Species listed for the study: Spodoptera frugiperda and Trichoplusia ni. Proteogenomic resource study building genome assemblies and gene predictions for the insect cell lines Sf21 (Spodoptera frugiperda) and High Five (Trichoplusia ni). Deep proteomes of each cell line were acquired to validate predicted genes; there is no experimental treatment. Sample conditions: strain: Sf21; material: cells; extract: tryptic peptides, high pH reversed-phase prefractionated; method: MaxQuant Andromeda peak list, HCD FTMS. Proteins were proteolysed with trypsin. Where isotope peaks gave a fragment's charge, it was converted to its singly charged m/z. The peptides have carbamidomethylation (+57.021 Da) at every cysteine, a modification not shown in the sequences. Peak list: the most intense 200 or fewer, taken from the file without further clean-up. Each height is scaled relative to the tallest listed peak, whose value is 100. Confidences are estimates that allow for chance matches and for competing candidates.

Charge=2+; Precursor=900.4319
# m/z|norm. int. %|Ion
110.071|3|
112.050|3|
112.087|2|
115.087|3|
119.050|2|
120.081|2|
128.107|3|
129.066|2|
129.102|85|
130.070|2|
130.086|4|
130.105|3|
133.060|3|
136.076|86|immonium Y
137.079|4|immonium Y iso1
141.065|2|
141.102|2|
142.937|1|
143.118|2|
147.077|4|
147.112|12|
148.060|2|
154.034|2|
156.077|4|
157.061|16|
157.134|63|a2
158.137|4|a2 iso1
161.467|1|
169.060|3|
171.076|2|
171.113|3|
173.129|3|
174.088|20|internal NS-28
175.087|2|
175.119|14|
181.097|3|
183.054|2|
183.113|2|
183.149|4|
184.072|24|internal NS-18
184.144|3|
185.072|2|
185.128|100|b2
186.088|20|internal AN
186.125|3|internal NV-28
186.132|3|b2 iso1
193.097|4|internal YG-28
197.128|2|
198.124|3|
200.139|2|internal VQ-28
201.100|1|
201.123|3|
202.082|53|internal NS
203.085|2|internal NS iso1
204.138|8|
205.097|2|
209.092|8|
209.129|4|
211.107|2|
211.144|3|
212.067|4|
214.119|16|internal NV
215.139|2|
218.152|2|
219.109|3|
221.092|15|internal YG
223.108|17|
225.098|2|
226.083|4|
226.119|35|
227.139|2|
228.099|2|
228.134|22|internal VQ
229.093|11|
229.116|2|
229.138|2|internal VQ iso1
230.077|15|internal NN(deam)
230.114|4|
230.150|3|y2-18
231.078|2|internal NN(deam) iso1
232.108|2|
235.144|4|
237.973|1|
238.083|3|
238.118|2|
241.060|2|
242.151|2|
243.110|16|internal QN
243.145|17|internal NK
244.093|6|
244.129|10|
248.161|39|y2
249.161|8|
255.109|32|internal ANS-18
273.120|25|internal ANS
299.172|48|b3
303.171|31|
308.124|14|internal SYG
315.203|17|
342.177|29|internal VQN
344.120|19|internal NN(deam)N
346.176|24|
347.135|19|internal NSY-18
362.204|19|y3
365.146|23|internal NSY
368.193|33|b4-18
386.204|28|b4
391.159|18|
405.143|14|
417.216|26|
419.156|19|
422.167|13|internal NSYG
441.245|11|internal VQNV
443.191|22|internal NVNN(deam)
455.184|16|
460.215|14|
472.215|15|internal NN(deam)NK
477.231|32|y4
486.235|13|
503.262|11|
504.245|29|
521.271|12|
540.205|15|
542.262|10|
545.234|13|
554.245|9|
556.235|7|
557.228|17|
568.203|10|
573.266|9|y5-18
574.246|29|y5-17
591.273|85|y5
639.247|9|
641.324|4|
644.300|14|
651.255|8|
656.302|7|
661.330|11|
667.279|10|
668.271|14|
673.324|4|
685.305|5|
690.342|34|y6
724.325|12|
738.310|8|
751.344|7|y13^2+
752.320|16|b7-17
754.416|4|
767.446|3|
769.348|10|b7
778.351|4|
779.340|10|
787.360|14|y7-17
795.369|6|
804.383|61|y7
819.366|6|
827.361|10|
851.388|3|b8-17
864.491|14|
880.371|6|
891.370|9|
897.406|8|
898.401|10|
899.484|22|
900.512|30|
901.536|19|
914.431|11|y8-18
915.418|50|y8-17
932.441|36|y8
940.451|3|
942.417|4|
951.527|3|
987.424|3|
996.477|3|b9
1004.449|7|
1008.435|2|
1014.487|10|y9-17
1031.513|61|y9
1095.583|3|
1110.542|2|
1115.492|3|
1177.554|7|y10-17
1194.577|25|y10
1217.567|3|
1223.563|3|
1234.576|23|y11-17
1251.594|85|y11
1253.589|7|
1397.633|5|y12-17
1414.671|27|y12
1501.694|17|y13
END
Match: LANSYGYVQNVNN(deam)NKT
Reliability: 85%
Other contenders: LANSYGYVQNVNNN(deam)KT (prob. 15%)
Too few site-determining ions to place the modification firmly.
Mods: deamidation on N13
Precursor error: +0.4 ppm
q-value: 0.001
Protein: Clavesin-1-like (LOC118273547, A0A9R0DAU9)
Organism: Spodoptera frugiperda
Observed mass: 1798.849 Da
Stretches of unproven order: L1-A2, K15-T16